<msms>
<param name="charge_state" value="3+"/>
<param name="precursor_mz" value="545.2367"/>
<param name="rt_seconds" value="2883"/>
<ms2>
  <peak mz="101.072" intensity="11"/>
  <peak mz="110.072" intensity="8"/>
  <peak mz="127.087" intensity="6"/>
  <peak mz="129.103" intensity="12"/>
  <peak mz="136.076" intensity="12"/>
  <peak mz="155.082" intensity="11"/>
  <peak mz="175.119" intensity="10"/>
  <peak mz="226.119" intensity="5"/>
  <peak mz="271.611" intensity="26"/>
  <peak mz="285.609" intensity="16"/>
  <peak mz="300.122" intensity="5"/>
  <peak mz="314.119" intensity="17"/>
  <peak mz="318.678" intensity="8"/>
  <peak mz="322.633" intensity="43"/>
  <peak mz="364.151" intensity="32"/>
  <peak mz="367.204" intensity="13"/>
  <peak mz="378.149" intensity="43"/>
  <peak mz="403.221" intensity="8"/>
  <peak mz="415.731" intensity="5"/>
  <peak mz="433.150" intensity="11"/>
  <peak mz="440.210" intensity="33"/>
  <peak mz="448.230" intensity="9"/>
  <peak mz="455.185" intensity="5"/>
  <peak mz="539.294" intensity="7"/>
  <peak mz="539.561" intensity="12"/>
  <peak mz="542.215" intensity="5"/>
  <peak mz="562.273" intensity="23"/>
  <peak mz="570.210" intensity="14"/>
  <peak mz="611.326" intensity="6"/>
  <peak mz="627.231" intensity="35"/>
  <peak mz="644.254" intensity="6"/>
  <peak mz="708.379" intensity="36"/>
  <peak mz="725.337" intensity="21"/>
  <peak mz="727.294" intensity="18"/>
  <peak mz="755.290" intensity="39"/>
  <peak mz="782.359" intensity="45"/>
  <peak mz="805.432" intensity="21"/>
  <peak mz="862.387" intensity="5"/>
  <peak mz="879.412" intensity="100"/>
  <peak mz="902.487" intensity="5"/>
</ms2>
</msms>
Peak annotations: 175.119 = y1 +R, 448.230 = y3 +SW, 562.273 = y4 +N, 725.337 = y5 +Y, 782.359 = y6 +G, 879.412 = y7 +P, 440.210 = y7²⁺, 433.150 = b3 +C[Carbamidomethyl]R[Deamidated]D, 570.210 = b4 +H, 285.609 = b4²⁺, 627.231 = b5 +G, 314.119 = b5²⁺, 755.290 = b6 +Q, 378.149 = b6²⁺, 455.185 = b8²⁺ +PG, 862.387 = y7-NH3, 542.215 = a4, 727.294 = a6, 539.561 = p-NH3³⁺, 127.087 = internal PG-CO, 155.082 = internal PG, 226.119 = internal QP, 101.072 = imm. Q, 110.072 = imm. H, 136.076 = imm. Y
First choice: C[Carbamidomethyl]R[Deamidated]DHGQPGYNSWR (probable, 95%) / C[Carbamidomethyl]RDHGQ[Deamidated]PGYNSWR (unlikely, 5%)
The fragments leave the site open.
Formula: C68H96N24O22S
Share of listed intensity explained: 69%
Protein match: Lactoperoxidase (LPO, P22079)
Residues: 558-570
Protein's organism: Homo sapiens

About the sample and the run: Organism: Homo sapiens. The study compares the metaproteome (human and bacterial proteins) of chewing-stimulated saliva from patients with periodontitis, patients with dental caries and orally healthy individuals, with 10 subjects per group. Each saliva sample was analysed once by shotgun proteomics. Sample details: material: stimulated saliva; extract: LysC and trypsin digest; method: nano-LC C18 reversed phase, Q Exactive HF, top12 DDA HCD. Proteolytic enzyme: trypsin. MS2 fragmentation method: HCD.